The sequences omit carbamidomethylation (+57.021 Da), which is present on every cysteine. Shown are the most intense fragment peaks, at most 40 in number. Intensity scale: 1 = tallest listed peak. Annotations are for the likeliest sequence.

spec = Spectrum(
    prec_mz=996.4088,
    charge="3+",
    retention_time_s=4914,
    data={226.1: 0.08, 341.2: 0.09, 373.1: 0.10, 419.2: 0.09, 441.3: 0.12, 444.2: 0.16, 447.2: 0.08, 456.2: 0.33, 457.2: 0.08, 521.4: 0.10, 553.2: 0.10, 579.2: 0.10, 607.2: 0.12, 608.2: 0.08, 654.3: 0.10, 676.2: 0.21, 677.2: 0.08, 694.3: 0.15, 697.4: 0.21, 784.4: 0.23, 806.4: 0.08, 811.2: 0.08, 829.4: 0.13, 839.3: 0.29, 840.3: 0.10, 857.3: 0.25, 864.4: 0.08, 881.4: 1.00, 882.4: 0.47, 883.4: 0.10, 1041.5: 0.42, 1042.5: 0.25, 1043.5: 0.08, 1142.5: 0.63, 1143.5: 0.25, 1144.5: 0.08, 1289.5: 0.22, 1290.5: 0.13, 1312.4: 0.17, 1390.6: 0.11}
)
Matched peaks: 373.1 b3 | 441.3 y8^2 | 444.2 b4 | 521.4 y9^2 | 553.2 y4 | 579.2 a5 | 607.2 b5 | 676.2 b6-18 | 677.2 b6-18 isotope | 694.3 b6 | 697.4 y6 | 784.4 y7 | 829.4 y15-18^2 or a7 | 839.3 b7-18 | 840.3 b7-18 isotope | 857.3 b7 | 864.4 y8-17 | 881.4 y8 | 882.4 y8 isotope | 1041.5 y9 | 1042.5 y9 isotope | 1142.5 y10 | 1143.5 y10 isotope | 1289.5 y11 | 1290.5 y11 isotope | 1312.4 b11 | 1390.6 y12
Interpretation: CPDAYSYPQDDPTSTFTCPSGSTNYR
Conf.: confident
Could also be: n/a
Modified residues: only the fixed ones
Monoisotopic mass: 2986.2022 Da
Matched intensity: 82%
Bonds covered: 14 of 25
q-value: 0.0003
Neutral mass: 2986.205 Da

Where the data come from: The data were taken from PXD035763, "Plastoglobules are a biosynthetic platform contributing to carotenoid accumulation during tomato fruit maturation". The sample was taken from Solanum lycopersicum. Digestion protease: trypsin. Run on Orbitrap Exploris 480. Fragment tolerance: 0.5 m/z.